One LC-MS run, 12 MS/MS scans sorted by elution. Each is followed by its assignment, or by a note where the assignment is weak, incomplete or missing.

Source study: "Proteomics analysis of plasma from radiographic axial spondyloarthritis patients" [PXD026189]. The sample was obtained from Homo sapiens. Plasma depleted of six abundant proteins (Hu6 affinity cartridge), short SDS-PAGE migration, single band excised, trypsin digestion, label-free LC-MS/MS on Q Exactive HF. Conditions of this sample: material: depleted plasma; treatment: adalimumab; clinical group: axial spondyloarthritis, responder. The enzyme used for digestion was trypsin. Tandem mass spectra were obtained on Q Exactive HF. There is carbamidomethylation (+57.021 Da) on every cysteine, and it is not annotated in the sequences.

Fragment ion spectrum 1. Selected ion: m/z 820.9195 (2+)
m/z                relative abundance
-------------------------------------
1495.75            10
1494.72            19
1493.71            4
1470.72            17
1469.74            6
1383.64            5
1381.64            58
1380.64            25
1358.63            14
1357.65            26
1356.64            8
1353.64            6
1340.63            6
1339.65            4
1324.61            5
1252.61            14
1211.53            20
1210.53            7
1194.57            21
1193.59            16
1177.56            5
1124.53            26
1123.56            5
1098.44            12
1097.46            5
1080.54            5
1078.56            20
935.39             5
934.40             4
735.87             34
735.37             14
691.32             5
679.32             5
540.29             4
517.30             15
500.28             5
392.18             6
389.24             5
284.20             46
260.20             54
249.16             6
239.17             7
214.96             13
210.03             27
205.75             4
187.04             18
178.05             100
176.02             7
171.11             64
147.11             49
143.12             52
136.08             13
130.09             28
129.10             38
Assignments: y1 147.11 | y2 260.20 | y3 389.24 | y4 517.30 | y8 1080.54 | y9 1194.57 | y10 1357.65 | y10(2+) 679.32 | y11 1470.72 | y11(2+) 735.87 | b2 171.11 | b3 284.20 | b9 1124.53 | b10 1252.61 | b11 1381.64 | b11(2+) 691.32 | b12 1494.72 | y1-H2O 129.10 | y1-NH3 130.09 | y4-NH3 500.28 | y9-NH3 1177.56 | y10-H2O 1339.65 | y10-NH3 1340.63 | a2 143.12 | a11 1353.64 | Imm-Y 136.08
Peptide matches:
1. AVLYNYRQ[Deamidated]N[Deamidated]QELK - 90%
PTMs: deamidation on Q8 and deamidation on N9
Share of listed intensity explained: 62%
From protein: Complement C3 (C3, P01024)
Precursor neutral mass: 1639.824 Da

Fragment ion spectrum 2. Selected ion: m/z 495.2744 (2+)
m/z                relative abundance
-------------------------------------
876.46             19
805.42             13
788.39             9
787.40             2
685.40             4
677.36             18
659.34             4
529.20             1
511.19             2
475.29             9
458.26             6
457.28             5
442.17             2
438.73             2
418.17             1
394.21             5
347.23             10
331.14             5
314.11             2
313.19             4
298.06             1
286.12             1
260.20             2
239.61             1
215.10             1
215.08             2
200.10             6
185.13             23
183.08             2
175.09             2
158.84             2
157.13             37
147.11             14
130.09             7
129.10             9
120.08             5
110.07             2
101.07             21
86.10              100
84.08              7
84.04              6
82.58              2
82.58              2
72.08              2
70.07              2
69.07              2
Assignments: y1 147.11 | y2 260.20 | y3 347.23 | y4 475.29 | y5 677.36 | y6 805.42 | y7 876.46 | b2 185.13 | b3 313.19 | y1-H2O 129.10 | y1-NH3 130.09 | y4-H2O 457.28 | y4-NH3 458.26 | y6-NH3 788.39 | y6-H2O(2+) 394.21 | a2 157.13 | int. AQ 200.10 | int. QW[Oxidation] 331.14 | int. W[Oxidation]QS 418.17 | Imm-Q-NH3 84.04 | Imm-K-NH3 84.08 | Imm-L/I 86.10 | Imm-Q 101.07
Peptide matches:
1. IAQW[Oxidation]QSLK - 90%
PTMs: oxidation on W4
Share of listed intensity explained: 87%
From protein: Pregnancy zone protein (PZP, P20742)
Precursor neutral mass: 988.534 Da

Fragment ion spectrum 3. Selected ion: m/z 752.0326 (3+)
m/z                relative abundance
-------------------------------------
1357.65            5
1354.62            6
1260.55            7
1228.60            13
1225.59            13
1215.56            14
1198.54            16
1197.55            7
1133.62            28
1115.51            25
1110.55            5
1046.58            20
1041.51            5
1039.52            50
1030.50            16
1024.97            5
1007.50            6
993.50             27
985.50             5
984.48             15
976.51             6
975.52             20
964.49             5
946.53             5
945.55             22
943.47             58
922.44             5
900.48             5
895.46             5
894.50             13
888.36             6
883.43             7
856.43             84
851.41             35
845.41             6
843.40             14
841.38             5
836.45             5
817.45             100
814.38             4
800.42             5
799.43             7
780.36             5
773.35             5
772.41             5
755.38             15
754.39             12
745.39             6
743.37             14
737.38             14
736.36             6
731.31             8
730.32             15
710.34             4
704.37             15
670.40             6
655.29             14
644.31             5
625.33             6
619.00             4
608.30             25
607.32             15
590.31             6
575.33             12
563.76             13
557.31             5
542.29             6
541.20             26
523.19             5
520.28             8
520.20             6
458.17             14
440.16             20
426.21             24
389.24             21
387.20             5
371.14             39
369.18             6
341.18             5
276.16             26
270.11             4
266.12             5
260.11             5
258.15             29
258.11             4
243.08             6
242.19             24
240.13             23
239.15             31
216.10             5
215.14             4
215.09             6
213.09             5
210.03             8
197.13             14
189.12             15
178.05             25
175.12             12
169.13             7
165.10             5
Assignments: y2 189.12 | y6 730.32 | y7 843.40 | y9 1039.52 | y10 1110.55 | y11 1225.59 | y12 1354.62 | b6 625.33 | b7 772.41 | b11 1215.56 | b16(2+) 895.46 | y9-CH4SO 975.52 | b2-H2O 239.15 | b2-NH3 240.13 | b6-H2O 607.32 | b6-NH3 608.30 | b7-H2O 754.39 | b7-NH3 755.38 | b8-NH3 883.43 | b10-H2O(2+) 563.76 | b11-H2O 1197.55 | b11-NH3 1198.54 | b18-NH3(2+) 1024.97 | int. PDG 270.11 | int. KPD 341.18 | int. PDGV 369.18 | int. FQED 520.20 | int. PVIHQ 575.33 | int. PDGVFQ 644.31 | int. PVIHQE 704.37
Peptide matches:
1. QKPDGVFQEDAPVIHQEM[Oxidation]IG - 98%
PTMs: oxidation on M18
Share of listed intensity explained: 28%
From protein: Complement C3 (C3, P01024)
Precursor neutral mass: 2253.076 Da
Specificity: one end was not made by the enzyme

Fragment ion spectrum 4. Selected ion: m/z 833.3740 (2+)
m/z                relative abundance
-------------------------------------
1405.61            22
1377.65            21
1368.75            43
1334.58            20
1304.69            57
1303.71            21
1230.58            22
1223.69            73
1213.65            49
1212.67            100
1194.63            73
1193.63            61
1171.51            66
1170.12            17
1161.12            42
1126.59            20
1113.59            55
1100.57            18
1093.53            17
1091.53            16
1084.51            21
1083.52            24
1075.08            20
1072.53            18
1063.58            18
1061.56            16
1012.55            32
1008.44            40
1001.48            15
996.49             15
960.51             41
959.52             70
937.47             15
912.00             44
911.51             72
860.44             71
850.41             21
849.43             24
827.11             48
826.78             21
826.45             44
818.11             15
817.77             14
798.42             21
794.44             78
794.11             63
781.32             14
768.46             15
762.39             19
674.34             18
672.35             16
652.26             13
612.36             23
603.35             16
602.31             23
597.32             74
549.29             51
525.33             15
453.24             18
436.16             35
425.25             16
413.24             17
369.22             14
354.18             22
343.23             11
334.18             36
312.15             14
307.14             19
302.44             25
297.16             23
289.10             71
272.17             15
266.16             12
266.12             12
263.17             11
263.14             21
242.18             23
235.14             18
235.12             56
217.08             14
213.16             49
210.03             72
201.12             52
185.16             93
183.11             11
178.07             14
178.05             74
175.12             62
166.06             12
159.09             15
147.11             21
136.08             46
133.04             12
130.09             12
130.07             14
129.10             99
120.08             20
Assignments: y1 147.11 | y6 762.39 | y8 996.49 | y9 1083.52 | y10 1230.58 | y11 1377.65 | b2 289.10 | b3 436.16 | y1-H2O 129.10 | y1-NH3 130.09 | b5-H2O 652.26 | a1 133.04 | Imm-F 120.08 | Imm-Y 136.08
Peptide matches:
1. CQFFSYATQ[Deamidated]TFHK - 70%
Precursor neutral mass: 1664.733 Da

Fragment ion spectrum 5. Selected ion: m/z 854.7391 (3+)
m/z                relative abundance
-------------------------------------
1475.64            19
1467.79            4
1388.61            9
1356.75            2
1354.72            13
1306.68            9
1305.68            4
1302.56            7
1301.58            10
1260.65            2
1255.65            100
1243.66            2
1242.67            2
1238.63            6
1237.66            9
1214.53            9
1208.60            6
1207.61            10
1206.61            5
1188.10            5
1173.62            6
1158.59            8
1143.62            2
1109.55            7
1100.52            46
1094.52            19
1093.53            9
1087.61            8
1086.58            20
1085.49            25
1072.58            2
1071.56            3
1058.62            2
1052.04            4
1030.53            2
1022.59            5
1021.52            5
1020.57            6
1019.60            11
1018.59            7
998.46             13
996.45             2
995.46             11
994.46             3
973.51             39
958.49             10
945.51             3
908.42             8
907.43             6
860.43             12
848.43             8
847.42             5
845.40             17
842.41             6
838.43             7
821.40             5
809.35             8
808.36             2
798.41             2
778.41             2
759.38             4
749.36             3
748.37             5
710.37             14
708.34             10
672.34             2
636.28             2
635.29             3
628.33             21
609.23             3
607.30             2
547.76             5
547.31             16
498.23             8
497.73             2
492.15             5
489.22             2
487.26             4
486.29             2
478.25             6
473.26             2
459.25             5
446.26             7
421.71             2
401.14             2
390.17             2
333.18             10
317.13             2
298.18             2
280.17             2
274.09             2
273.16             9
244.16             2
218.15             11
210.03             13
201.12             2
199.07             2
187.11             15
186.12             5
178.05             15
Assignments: y2 218.15 | y3 333.18 | y4 446.26 | y5 547.31 | y6 710.37 | y7 838.43 | y8 998.46 | y9 1085.49 | y10 1214.53 | y11 1301.58 | y12 1388.61 | y13 1475.64 | b6 672.34 | b7 759.38 | b8 860.43 | b9 973.51 | b9(2+) 487.26 | b10 1086.58 | b11 1173.62 | b12 1260.65 | y2-NH3 201.12 | y7-NH3 821.40 | b8-H2O 842.41 | b8-H2O(2+) 421.71 | b9-H2O(2+) 478.25 | b10-CH4SO 1022.59 | b12-H2O 1242.67 | int. PLS-H2O 280.17 | int. PLS 298.18
Peptide matches:
1. GM[Oxidation]TRPLSTLISSSQ[Deamidated]SCQYTLDAK selected as M+1 - 90%
PTMs: oxidation on M2 and deamidation on Q14
Share of listed intensity explained: 33%
From protein: Apolipoprotein B-100 (APOB, P04114)
Precursor neutral mass: 2561.195 Da (M+1 peak)

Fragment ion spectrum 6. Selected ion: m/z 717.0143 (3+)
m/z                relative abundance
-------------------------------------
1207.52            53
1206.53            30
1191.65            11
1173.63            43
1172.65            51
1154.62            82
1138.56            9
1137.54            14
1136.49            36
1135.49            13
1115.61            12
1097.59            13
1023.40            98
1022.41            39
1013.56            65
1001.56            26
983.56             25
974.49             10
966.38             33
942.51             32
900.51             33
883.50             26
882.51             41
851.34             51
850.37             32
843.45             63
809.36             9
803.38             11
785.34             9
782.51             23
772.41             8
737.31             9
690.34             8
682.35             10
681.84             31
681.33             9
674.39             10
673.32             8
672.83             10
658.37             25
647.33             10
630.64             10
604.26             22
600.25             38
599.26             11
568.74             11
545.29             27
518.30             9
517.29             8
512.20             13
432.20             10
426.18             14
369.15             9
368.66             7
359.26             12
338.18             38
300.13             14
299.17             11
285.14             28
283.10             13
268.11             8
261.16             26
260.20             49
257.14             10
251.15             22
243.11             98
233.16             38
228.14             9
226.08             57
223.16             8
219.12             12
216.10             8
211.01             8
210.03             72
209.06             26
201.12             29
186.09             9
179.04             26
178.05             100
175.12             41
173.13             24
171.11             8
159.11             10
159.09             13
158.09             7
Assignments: none made
Peptide matches: no reliable match
Precursor neutral mass: 2148.021 Da

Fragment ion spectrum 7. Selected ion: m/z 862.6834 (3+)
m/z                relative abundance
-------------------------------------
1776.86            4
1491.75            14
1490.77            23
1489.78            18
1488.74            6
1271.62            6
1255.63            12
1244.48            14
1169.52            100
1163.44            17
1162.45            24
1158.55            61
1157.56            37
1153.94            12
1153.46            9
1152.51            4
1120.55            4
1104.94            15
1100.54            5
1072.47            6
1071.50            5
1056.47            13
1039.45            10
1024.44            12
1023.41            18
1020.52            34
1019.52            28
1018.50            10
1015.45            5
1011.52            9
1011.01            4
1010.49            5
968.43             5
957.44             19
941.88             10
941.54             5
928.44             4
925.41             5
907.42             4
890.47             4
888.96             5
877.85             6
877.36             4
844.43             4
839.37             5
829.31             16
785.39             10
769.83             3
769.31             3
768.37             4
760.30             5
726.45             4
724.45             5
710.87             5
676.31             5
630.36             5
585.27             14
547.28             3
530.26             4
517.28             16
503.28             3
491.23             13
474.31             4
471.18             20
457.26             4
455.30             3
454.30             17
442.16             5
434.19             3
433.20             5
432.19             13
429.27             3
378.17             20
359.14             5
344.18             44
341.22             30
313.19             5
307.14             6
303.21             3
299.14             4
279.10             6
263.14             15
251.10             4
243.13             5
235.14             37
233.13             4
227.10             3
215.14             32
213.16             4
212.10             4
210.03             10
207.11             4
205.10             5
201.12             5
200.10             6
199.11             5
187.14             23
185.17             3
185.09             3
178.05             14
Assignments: y4 491.23 | y6 676.31 | y7 839.37 | y9 1039.45 | y13(2+) 769.31 | y15(2+) 877.36 | y16(2+) 941.88 | y17(2+) 1023.41 | y18(2+) 1104.94 | y19(2+) 1162.45 | b2 263.14 | b3 378.17 | y19-NH3(2+) 1153.94 | a2 235.14
Peptide matches:
1. VYDYYETDEFAIAEYNAPCSK, carrying a calcium ion in place of two protons (+37.947 Da) at an undetermined site - 90%
From protein: Alpha-2-macroglobulin (A2M, P01023)
Precursor neutral mass: 2585.028 Da

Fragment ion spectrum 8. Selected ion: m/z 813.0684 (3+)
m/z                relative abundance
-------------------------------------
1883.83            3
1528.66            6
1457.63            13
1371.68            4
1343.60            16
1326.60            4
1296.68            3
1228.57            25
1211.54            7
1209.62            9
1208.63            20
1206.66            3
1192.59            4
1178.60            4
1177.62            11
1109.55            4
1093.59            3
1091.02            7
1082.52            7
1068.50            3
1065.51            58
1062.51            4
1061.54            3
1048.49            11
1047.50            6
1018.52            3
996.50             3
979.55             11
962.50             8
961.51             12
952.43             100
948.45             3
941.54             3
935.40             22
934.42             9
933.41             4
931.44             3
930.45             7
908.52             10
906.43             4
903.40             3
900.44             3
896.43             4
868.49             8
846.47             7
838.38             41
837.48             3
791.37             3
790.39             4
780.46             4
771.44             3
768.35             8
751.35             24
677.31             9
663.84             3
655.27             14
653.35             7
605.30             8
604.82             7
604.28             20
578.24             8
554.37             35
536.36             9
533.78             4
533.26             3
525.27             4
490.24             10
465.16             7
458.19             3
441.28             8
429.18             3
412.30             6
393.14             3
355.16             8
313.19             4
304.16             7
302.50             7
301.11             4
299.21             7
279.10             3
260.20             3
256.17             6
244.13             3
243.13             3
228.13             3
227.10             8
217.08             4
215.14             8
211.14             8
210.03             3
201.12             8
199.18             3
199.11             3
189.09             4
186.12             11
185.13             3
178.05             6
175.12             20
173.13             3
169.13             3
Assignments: y1 175.12 | y2 304.16 | y3 490.24 | y4 604.28 | y5 751.35 | y6 838.38 | y7 952.43 | y8 1065.51 | y8(2+) 533.26 | y9 1228.57 | y10 1343.60 | y11 1457.63 | y12 1528.66 | y17(2+) 1062.51 | y18(2+) 1091.02 | b3 256.17 | b4 313.19 | b5 441.28 | b6 554.37 | b8 780.46 | b9 908.52 | b10 979.55 | b11 1093.59 | b12 1208.63 | b12(2+) 604.82 | b13 1371.68 | y7-H2O 934.42 | y7-NH3 935.40 | y8-H2O 1047.50 | y8-NH3 1048.49 | y9-NH3 1211.54 | y15-NH3(2+) 933.41 | y18-NH3(2+) 1082.52 | b6-H2O 536.36 | int. AL 185.13 | int. GK 186.12 | int. PQ[Deamidated]-CO 199.11 | int. LP 211.14 | int. PQ[Deamidated] 227.10 | int. LN 228.13 | int. DY 279.10 | int. LGK 299.21 | int. AND 301.11 | int. PQ[Deamidated]Q 355.16 | int. NDY 393.14 | int. PQ[Deamidated]QAND 655.27
Peptide matches:
1. AALGKLPQ[Deamidated]QANDYLNSFNWER selected as M+1 - 85%
2. AALGKLPQQ[Deamidated]ANDYLNSFNWER selected as M+1 - 5%
PTMs: deamidation on Q8
Share of listed intensity explained: 70%
From protein: Apolipoprotein B-100 (APOB, P04114)
Precursor neutral mass: 2436.183 Da (M+1 peak)

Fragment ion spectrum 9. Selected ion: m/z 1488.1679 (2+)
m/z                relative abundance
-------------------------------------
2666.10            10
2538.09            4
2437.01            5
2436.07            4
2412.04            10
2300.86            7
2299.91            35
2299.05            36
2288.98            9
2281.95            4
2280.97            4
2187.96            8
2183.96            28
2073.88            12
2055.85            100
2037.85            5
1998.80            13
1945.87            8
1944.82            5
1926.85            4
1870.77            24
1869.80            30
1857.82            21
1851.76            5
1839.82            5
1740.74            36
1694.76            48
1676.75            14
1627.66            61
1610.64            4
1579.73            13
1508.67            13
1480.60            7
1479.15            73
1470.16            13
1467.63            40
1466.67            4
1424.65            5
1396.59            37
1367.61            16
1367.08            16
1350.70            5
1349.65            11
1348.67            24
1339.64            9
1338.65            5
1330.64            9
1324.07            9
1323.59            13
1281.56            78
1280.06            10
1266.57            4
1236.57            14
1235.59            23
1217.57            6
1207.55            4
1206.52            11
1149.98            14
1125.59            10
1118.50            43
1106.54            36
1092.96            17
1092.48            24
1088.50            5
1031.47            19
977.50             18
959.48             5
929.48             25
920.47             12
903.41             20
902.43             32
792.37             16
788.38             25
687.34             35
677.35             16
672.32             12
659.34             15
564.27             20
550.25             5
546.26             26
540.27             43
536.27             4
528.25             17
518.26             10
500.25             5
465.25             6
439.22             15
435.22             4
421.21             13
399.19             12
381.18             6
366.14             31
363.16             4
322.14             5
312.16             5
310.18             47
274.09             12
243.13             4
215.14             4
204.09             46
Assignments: y2 310.18 | y3 439.22 | y4 540.27 | y5 687.34 | y6 788.38 | y7 902.43 | y8 1031.47 | y9 1118.50 | y10 1281.56 | y11 1396.59 | y12 1467.63 | y13 1627.66 | y14 1740.74 | y15 1869.80 | y16 1998.80 | y17 2055.85 | y18 2183.96 | y18(2+) 1092.48 | y19(2+) 1149.98 | y20 2412.04 | y20(2+) 1206.52 | y21(2+) 1280.06 | y22(2+) 1323.59 | y23(2+) 1367.08 | b2 243.13 | b5 564.27 | b6 677.35 | b7 792.37 | b8 920.47 | b9 977.50 | b10 1106.54 | b11 1235.59 | b12 1348.67 | b13 1508.67 | b14 1579.73 | b15 1694.76 | b16 1857.82 | b17 1944.82 | b18 2073.88 | b19 2187.96 | b20 2288.98 | b21 2436.07 | b23 2666.10 | y3-H2O 421.21 | y13-NH3 1610.64 | y15-H2O 1851.76 | y17-H2O 2037.85 | y19-H2O 2280.97 | y19-NH3 2281.95 | b3-H2O 312.16 | b4-H2O 399.19 | b5-H2O 546.26 | b6-H2O 659.34 | b9-H2O 959.48 | b11-H2O 1217.57 | b12-H2O 1330.64 | b15-H2O 1676.75 | b16-H2O 1839.82 | b17-H2O 1926.85 | a2 215.14 | a5 536.27 | prec-H2O(2+) 1479.15 | int. SSF 322.14 | int. NTF 363.16 | int. LSSF 435.22
Peptide matches:
1. ELSSFIDKGQ[Deamidated]ELCADYSENTFTEYK - 99%
PTMs: deamidation on Q10
Share of listed intensity explained: 75%
From protein: Vitamin D-binding protein (GC, P02774)
Precursor neutral mass: 2974.321 Da

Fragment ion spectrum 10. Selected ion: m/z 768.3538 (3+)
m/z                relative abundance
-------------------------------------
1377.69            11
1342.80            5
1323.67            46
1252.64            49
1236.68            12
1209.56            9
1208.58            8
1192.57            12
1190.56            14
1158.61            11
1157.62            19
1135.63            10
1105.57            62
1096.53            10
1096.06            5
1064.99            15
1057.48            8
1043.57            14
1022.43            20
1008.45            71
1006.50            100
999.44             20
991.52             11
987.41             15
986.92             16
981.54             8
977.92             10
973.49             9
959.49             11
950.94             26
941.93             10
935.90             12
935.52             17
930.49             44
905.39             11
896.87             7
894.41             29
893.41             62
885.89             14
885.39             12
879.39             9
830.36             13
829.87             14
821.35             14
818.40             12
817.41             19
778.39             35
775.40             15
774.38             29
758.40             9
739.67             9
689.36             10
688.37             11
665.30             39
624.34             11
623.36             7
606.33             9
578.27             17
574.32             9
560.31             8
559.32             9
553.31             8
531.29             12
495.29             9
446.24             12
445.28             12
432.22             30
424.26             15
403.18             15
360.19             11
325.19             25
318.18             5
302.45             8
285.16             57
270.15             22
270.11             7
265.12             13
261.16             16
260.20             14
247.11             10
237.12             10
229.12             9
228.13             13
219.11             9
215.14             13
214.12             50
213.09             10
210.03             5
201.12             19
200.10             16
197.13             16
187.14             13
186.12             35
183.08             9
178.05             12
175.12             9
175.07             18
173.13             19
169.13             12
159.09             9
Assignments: y2 260.20 | y6 758.40 | y8 973.49 | y14(2+) 829.87 | y15(2+) 894.41 | y16(2+) 950.94 | y17(2+) 1008.45 | y18(2+) 1064.99 | b2 175.07 | b4 403.18 | y14-NH3(2+) 821.35 | y15-H2O(2+) 885.39 | y15-NH3(2+) 885.89 | y16-H2O(2+) 941.93 | y17-H2O(2+) 999.44 | b3-H2O 270.15
Peptide matches:
1. SSIDIENGFISESQYTYALK with a potassium ion in place of a proton (+37.956 Da); the site is not settled - 35%
Precursor neutral mass: 2302.040 Da

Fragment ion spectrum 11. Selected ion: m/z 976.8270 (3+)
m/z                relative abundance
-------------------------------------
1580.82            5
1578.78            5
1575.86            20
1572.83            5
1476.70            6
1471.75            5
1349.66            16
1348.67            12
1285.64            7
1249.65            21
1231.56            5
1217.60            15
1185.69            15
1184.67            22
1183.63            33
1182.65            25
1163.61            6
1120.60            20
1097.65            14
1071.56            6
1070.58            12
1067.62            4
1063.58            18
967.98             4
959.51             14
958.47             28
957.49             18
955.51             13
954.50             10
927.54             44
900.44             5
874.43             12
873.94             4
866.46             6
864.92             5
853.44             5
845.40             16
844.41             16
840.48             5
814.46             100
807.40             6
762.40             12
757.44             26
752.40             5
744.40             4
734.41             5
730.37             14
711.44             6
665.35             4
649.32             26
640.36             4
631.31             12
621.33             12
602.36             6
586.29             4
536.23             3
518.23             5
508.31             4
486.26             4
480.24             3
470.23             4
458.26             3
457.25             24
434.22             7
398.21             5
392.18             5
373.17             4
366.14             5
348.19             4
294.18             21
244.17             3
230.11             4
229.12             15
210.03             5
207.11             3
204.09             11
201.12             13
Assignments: y2 294.18 | y3 457.25 | y5 730.37 | y6 844.41 | y7 957.49 | y8 1070.58 | y9 1217.60 | y10 1348.67 | y11 1476.70 | b7 711.44 | b8 840.48 | b9 955.51 | b11 1183.63 | b15 1580.82 | y14-NH3(2+) 864.92 | int. PATQ 398.21 | y10 13C 1349.66
Peptide matches:
1. GLIKDALEN[Deamidated]IDPATQMM[Oxidation]ILNCIYFK - 80%
2. GLIKDALENIDPATQMM[Oxidation]ILNCIYFK selected as M+1 - 5%
The 1 Da shift has two readings: isotope or deamidation.
From protein: Heparin cofactor 2 (SERPIND1, P05546)
Precursor neutral mass: 2927.459 Da

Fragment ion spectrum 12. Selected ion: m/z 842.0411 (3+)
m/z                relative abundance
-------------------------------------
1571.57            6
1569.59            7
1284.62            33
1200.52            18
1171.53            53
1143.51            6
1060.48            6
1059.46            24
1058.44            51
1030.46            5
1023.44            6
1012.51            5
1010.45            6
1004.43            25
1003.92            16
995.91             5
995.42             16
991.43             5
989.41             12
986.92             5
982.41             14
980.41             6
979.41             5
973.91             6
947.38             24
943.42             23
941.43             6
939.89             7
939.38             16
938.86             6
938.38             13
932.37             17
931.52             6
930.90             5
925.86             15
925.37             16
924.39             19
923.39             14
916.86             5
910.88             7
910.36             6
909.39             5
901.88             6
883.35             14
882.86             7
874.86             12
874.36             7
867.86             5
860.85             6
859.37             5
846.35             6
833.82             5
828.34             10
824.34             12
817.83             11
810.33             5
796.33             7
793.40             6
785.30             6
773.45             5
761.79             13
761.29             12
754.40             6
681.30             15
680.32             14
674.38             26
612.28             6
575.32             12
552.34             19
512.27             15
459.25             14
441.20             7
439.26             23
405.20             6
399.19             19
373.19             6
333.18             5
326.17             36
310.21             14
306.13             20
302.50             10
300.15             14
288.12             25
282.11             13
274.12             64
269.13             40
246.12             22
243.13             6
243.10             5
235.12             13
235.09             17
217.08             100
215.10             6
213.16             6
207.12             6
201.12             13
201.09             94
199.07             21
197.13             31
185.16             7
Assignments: y2 235.09 | y3 306.13 | y4 405.20 | b2 274.12 | b3 373.19 | b10 1200.52 | b15(2+) 882.86 | b16(2+) 947.38 | b17(2+) 1003.92 | b18(2+) 1060.48 | y2-H2O 217.08 | y3-H2O 288.12 | b16-H2O(2+) 938.38 | a2 246.12 | int. VAE 300.15 | int. PVE 326.17 | int. PVEL 439.26 | int. PVELL 552.34 | int. PHTFE 612.28 | b15(2+) 13C 883.35 | b17(2+) 13C 1004.43
Peptide matches:
1. SWVPHTFESELSDPVELLVAES and an iron(III) ion in place of three protons (+52.911 Da), position not fixed by the fragments - 40%
Precursor neutral mass: 2523.101 Da